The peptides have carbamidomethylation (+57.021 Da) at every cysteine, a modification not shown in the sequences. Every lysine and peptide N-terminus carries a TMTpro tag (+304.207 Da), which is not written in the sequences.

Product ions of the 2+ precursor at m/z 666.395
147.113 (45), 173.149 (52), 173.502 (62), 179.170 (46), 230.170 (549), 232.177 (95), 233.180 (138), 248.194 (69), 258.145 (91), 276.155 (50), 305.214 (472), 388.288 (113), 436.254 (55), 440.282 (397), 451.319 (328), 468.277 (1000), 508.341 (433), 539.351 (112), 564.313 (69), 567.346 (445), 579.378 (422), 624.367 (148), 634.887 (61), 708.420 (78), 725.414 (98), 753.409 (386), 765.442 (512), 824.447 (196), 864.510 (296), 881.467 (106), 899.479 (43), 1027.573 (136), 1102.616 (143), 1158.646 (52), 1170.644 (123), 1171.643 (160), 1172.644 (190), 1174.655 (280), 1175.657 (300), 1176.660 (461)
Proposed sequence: YVGEAGK, 99%
PTMs: only the fixed ones
Elemental formula: C48[13C]14H100N10[15N]4O17
Intensity explained: 62%
Backbone bonds with an ion: 6 of 6
Precursor neutral mass: 1330.775 Da
Order not shown by the fragments: none
Ion assignments: 305.214: tag ion; 440.282: a1+; 451.319: y1+; 468.277: b1+; 508.341: y2+; 539.351: a2+; 567.346: b2+; 579.378: y3+; 624.367: b3+; 708.420: y4+; 725.414: a4+; 753.409: b4+; 765.442: y5+; 824.447: b5+; 864.510: y6+; 881.467: b6+

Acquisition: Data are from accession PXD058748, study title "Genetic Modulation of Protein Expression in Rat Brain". Sample origin: Rattus norvegicus. The sample: material: whole brain. Protease used: trypsin. Acquired on Orbitrap Fusion with HCD.